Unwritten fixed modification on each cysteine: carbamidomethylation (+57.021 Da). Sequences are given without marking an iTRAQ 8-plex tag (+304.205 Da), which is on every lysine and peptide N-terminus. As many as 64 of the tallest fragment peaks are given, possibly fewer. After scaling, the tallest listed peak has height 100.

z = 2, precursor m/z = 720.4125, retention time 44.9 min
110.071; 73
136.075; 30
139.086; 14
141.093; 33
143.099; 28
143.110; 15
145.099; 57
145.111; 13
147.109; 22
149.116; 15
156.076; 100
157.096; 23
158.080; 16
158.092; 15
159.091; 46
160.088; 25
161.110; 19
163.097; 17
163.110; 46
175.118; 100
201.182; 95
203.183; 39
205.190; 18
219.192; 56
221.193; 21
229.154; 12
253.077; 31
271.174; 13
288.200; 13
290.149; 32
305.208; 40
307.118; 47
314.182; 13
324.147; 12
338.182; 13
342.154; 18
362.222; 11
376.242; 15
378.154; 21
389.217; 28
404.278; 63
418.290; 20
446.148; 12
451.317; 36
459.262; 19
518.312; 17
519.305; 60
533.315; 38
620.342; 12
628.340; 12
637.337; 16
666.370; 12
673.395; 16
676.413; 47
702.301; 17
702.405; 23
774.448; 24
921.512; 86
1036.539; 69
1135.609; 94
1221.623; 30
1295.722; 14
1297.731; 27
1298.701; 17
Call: VDFTTLGNIR 99%
Monoisotopic mass: 1438.8087 Da
Matched intensity: 31%
Cleavages seen: 7 of 9
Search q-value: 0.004
Precursor neutral mass: 1438.810 Da
Annotated peaks: 175.118 y1 | 1135.609 b8-NH3 | 921.512 y8 | 1036.539 y9 | 404.278 b1 | 519.305 b2 | 305.208 cleaved tag | 774.448 y7 | 459.262 y4 | 673.395 y6 | 158.092 y1-NH3 | 271.174 y2-NH3 | 288.200 y2 | 666.370 b3

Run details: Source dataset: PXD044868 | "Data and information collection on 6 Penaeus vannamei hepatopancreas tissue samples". Taxonomy: Penaeus vannamei. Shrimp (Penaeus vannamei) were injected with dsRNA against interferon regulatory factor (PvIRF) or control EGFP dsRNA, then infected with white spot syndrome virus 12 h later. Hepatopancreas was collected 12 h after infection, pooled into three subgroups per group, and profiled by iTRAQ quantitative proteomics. Experimental condition: material: hepatopancreas; treatment: white spot syndrome virus infection; time: 12 h post infection. enzyme=trypsin. Tandem mass spectra were obtained on Q Exactive HF.